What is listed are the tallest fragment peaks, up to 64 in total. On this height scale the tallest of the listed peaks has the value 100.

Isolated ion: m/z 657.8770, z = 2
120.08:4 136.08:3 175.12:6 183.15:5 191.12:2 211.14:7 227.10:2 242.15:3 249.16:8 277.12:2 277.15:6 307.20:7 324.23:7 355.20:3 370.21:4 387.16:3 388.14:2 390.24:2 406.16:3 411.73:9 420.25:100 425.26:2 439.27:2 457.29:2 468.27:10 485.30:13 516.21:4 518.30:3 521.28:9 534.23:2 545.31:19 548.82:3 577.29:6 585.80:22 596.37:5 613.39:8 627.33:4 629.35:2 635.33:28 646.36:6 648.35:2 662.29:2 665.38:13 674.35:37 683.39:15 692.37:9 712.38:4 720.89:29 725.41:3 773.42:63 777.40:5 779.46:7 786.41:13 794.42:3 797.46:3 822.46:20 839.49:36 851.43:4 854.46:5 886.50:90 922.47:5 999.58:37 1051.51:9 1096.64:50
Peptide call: AFPLLVEGALER [almost certain, 99%]
Modified residues: none
Elemental formula: C61H99N15O17
Calculated mass: 1313.7343 Da
Matched intensity: 40%
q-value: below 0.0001
Observed mass: 1313.739 Da
Residues the ladder does not order: A1-F2, G8-E11
Peak identities:
886.50: y(8)
773.42: y(7)
1096.64: y(10)
999.58: y(9)
674.35: y(6)
545.31: y(5)
324.23: internal PLL
175.12: y(1)
120.08: immonium F
242.15: internal GAL
548.82: y(10)++
191.12: a(2)

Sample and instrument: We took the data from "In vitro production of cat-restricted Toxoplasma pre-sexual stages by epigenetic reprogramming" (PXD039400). Species in the dataset: Homo sapiens and Toxoplasma gondii RH. Experimental condition: strain: RH AP2XII-1 mAID / AP2XI-2 mAID; material: infected human foreskin fibroblast cells; genotype: AP2XII-1 and AP2XI-2 conditional double knockdown (auxin-inducible degron); treatment: indole-3-acetic acid (AP2 depletion); time: 48 h; medium: DMEM with 10% fetal bovine serum. The protease used was trypsin. MS used: Q Exactive HF.